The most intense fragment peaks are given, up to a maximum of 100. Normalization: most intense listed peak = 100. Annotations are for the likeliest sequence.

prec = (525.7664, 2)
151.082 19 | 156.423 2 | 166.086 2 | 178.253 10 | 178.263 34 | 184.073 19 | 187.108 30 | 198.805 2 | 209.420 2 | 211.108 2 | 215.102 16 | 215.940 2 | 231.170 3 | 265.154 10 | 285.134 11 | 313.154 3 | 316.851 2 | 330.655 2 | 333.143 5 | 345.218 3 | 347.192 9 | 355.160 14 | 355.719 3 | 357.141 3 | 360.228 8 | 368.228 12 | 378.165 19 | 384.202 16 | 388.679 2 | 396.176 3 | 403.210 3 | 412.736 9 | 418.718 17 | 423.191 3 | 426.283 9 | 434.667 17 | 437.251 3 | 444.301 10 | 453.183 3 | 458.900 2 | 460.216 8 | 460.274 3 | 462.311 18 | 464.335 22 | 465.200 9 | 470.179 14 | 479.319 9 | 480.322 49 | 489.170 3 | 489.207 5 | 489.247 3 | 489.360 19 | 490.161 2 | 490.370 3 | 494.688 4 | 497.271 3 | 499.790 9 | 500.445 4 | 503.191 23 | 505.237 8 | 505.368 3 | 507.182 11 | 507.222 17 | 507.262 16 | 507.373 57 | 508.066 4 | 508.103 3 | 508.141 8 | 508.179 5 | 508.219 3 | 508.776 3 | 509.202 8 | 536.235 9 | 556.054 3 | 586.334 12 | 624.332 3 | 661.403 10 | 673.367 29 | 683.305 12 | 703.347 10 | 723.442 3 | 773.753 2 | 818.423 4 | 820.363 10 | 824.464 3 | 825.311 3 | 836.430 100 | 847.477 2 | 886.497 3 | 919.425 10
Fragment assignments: y2 at 231.170 | y3 at 368.228 | y5 at 586.334 | y6 at 673.367 | y7 at 836.430 | y7++ at 418.718 | b2 at 215.102 | b3 at 378.165 | b4 at 465.200 | b5 at 536.235 | b6 at 683.305 | b7 at 820.363 | b8 at 919.425 | b8++ at 460.216 | y7-H2O at 818.423 | a2 at 187.108 | internal FHV at 384.202
Likeliest peptide: DVYSAFHVL
Confidence: confident, 99%
Modified residues: none
Molecular formula: C50H71N11O14
Calculated mass: 1049.5182 Da
Intensity explained: 34%
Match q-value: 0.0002
Species: Homo sapiens
Observed mass: 1049.518 Da
Residues the ladder does not order: D1-V2

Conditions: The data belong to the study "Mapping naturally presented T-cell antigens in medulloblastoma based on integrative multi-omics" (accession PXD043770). The sample was prepared from Homo sapiens. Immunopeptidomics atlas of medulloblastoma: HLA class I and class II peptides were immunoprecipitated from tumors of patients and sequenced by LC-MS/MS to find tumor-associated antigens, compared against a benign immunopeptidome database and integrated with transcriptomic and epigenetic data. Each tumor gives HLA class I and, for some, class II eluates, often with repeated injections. Sample conditions: material: brain tumor tissue; clinical group: medulloblastoma; extract: HLA class I immunoprecipitation (W6/32). No digest: the peptides were measured without adding a protease. Acquisition details: instrument Orbitrap Fusion Lumos, fragmentation CID.